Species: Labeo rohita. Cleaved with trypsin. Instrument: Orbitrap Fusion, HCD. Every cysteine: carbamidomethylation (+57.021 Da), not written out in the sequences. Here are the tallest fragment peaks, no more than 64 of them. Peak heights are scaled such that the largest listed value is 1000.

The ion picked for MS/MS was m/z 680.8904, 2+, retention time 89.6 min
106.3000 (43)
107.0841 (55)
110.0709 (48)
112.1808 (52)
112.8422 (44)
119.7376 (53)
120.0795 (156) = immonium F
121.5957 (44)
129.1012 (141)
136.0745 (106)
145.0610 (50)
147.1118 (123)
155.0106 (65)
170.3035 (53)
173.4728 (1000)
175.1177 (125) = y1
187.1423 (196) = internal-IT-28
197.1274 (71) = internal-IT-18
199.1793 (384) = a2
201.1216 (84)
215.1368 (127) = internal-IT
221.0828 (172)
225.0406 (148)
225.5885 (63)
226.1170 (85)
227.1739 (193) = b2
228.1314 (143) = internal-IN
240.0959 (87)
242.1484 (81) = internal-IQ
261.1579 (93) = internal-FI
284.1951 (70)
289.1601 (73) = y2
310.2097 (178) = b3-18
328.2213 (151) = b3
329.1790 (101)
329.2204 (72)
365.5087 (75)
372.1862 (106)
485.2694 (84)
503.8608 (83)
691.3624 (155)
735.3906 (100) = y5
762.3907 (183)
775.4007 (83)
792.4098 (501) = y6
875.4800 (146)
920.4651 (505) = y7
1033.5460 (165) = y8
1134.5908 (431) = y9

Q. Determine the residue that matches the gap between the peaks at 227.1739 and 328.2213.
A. The residue matching the gap of 101.0474 is threonine (T), residue mass 101.0477.

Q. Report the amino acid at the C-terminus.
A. R (arginine).

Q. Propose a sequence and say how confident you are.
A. LITIQGWFINR
Estimated confidence: 0.99

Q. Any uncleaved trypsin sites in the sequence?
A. No missed cleavages.

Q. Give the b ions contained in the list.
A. b2 and b3.

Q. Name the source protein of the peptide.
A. ATP synthase subunit a (ATP6, A0A023WAJ4), residues 43 to 53; number of other genes with the same peptide: 3.

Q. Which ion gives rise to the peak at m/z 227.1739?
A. Peak at m/z 227.1739, assigned b2: the first 2 residues (LI), charge 1+.